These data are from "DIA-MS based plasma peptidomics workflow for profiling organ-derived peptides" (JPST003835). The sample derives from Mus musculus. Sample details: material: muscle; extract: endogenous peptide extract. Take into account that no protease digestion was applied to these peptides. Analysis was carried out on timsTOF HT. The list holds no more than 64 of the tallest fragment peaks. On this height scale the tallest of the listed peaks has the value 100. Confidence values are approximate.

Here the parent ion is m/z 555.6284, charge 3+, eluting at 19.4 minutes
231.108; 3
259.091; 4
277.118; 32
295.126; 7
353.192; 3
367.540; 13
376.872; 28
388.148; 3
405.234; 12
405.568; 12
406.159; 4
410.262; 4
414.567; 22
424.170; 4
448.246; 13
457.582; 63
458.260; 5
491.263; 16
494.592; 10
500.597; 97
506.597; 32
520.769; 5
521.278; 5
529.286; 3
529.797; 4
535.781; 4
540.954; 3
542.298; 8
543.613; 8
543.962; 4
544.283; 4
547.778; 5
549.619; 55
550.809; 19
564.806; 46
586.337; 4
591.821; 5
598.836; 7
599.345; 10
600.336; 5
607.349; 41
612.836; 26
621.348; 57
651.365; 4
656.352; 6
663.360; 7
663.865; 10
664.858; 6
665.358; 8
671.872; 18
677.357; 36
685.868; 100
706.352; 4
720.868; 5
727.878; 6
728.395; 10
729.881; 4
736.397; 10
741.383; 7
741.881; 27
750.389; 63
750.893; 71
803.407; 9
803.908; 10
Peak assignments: 295.126 is y2 | 424.170 is y3 | 706.352 is y11 2+ | 410.262 is b3 | 529.286 is b8 2+ | 564.806 is b9 2+ | 621.348 is b10 2+ | 685.868 is b11 2+ | 750.389 is b12 2+ | 277.118 is y2-H2O | 406.159 is y3-H2O | 520.769 is b8-NH3 2+ | 612.836 is b10-NH3 2+ | 677.357 is b11-NH3 2+ | 741.383 is b12-H2O 2+ | 741.881 is b12-NH3 2+ | 549.619 is prec-H2O 3+ | 259.091 is internal EE | 750.893 is b12 2+ M+1
Rank 1: RPRERFSQAIEEF
Match confidence: 0.90
Formula: C73H113N23O22
Intensity explained: 49%
Backbone bonds with an ion: 7 of 12
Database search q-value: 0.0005
Protein match: Seminal vesicle secretory protein 6 (Svs6, Q64356)
Location: 23-35
Observed mass: 1663.863 Da
Stretches of unproven order: R1-P2, E4-Q8